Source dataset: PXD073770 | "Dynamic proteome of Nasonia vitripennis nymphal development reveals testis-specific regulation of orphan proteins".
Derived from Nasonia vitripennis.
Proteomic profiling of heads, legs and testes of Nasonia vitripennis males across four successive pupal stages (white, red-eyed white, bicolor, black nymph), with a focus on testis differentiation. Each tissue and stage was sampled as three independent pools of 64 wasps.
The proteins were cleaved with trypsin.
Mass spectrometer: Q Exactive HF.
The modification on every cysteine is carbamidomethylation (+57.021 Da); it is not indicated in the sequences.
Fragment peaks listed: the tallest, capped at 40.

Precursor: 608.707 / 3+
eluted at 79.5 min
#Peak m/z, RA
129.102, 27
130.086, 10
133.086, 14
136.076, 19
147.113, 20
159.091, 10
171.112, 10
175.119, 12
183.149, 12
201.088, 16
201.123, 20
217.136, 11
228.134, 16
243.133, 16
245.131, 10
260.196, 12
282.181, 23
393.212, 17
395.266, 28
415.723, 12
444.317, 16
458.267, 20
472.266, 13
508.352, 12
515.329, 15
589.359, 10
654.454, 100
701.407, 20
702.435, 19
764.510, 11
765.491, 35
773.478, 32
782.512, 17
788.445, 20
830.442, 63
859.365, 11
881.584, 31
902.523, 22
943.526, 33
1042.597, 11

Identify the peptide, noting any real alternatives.
TPLKFNEIVQPIALIK (confident, 99%)

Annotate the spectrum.
129.102 is y1-H2O, 130.086 is y1-NH3, 147.113 is y1, 171.112 is a2, 228.134 is VQ internal, 243.133 is EI internal, 260.196 is y2, 282.181 is PIA internal, 395.266 is PIAL internal, 415.723 is b7++, 444.317 is y4, 472.266 is b8++, 508.352 is PIALI internal, 654.454 is y6, 765.491 is y7-NH3, 782.512 is y7, 830.442 is b7, 881.584 is y8, 943.526 is b8, 1042.597 is b9

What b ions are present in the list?
b7, b8 and b9.